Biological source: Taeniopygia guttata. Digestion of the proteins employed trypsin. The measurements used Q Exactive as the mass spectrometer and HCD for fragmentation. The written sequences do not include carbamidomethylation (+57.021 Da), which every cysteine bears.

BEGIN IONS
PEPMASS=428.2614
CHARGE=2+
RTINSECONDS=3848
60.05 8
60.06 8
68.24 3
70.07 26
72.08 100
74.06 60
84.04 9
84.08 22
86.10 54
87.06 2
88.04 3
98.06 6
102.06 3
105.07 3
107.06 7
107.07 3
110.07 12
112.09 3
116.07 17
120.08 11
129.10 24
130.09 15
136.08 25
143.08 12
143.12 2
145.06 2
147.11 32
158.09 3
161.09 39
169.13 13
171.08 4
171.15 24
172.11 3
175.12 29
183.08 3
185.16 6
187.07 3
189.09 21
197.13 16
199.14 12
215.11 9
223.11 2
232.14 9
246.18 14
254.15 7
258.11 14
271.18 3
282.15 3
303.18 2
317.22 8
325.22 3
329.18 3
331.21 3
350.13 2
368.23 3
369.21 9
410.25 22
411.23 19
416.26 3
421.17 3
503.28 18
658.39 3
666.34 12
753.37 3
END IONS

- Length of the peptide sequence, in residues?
  Residues: 8.

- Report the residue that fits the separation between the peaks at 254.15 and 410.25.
  Delta = 156.10; match: arginine (R) (residue mass 156.10).

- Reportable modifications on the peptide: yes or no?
  Yes, the peptide bears an acetaldehyde adduct on the N-terminus.

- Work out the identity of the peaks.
  175.12: y1; 232.14: y2; 84.04: b1; 197.13: b2; 254.15: b3; 410.25: b4; 158.09: y1-17; 215.11: y2-17; 169.13: a2; 74.06: imm(T); 86.10: imm(L/I); 112.09: imm(R-17)

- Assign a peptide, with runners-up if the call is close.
  (+26.02)-GIGRITGR
Match probability: 90%
Runners-up: none

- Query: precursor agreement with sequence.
  That is an error of -0.5 ppm, since the calculated m/z is 428.2616.